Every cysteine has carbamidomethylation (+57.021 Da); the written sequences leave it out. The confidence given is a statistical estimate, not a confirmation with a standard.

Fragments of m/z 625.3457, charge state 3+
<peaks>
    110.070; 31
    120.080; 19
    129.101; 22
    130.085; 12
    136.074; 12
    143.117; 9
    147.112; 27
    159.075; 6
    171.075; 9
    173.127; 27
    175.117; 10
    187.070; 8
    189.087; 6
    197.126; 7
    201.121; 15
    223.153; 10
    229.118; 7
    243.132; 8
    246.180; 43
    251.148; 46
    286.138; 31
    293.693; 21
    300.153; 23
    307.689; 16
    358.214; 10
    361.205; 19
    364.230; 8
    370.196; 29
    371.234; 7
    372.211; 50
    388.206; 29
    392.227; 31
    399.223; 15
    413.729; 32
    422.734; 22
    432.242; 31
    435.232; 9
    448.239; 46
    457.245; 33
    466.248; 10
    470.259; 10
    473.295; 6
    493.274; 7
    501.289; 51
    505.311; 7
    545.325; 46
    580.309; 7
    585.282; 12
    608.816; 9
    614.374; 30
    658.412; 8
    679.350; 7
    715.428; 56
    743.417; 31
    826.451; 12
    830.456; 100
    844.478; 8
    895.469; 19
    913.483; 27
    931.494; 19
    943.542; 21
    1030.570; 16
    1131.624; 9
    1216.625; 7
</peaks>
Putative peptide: HLHLLETSIDGILADVK - 90%
Modifications: none; Formula: C84H140N22O26; Calculated monoisotopic mass: 1873.0309 Da; Mass error: -8.3 ppm; Share of listed intensity explained: 82%; Backbone bonds with an ion: 15 of 16; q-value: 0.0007; Protein: Laminin subunit gamma-2 (LAMC2, Q13753)
Marked peaks:
imm H: 110.070
y1-H2O: 129.101
y1-NH3: 130.085
y1: 147.112
internal-AD-CO: 159.075
internal-TS-H2O: 171.075
internal-SI-CO: 173.127
internal-AD: 187.070
internal-TS: 189.087
internal-SI: 201.121
a2: 223.153
internal-ID: 229.118
internal-LE: 243.132
y2: 246.180
b2: 251.148
internal-IDG: 286.138
internal-LAD: 300.153
b5^2+: 307.689
y3: 361.205
internal-LHL: 364.230
b3-H2O: 370.196
b6^2+: 372.211
b3: 388.206
internal-IDGI: 399.223
b7-H2O^2+: 413.729
b7^2+: 422.734
y4: 432.242
b8-H2O^2+: 457.245
b8^2+: 466.248
a4: 473.295
internal-HLLE: 493.274
b4: 501.289
y5: 545.325
b10^2+: 580.309
b11^2+: 608.816
b5: 614.374
y6: 658.412
y7: 715.428
b6: 743.417
b7-H2O: 826.451
y8: 830.456
b8-H2O: 913.483
b8: 931.494
y9: 943.542
y10: 1030.570
y11: 1131.624
b11: 1216.625

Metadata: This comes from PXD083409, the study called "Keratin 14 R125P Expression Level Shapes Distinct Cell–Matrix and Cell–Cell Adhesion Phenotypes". The analysed material came from Homo sapiens. The digest was prepared with trypsin. What were the spectra measured on? Q Exactive HF.